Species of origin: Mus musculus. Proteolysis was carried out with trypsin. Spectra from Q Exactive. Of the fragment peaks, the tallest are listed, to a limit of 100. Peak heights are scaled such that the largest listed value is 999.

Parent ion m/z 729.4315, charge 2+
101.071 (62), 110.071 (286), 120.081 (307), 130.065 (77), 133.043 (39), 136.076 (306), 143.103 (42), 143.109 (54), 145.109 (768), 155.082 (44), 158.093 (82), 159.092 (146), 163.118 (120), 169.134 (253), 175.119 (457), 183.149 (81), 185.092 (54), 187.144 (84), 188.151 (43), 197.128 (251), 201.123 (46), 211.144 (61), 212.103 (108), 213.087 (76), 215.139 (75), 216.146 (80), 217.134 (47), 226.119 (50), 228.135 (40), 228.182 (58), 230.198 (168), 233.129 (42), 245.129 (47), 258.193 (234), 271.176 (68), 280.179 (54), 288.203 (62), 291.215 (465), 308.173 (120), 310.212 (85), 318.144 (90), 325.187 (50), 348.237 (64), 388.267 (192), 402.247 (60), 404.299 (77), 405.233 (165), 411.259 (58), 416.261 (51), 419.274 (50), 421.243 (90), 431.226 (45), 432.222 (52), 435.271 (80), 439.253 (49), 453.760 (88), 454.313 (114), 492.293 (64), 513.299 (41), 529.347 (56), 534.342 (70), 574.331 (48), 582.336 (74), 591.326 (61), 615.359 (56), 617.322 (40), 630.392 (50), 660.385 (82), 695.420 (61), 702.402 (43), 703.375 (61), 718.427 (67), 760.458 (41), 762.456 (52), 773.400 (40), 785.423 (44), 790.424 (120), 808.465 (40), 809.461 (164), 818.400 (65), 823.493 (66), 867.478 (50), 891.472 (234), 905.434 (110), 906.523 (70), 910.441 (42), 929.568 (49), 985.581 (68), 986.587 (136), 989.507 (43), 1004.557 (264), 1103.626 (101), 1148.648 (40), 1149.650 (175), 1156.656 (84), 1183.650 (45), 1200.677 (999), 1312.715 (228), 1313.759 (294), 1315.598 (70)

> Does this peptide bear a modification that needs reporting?
Yes, the peptide carries an iTRAQ 4-plex tag on the N-terminus and carbamidomethylation on C6.

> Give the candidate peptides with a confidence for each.
[iTRAQ4plex]-LPVLTC[Carbamidomethyl]TLQLR - 99%

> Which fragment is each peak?
101.071 imm Q; 133.043 imm C(cam); 145.109 whole tag; 158.093 y1-17; 175.119 y1; 230.198 a1; 258.193 b1; 271.176 y2-17; 288.203 y2; 310.212 internal PVL; 411.259 internal PVLT; 416.261 y3; 454.313 b3; 529.347 y4; 630.392 y5; 773.400 y6-17; 790.424 y6; 891.472 y7; 1004.557 y8; 1103.626 y9; 1183.650 y10-17; 1200.677 y10

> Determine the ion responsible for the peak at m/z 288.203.
That peak, m/z 288.203, is y2: the last 2 residues (LR), charge 1+.

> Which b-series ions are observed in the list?
b1 and b3.

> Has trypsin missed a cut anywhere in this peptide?
Count: 0.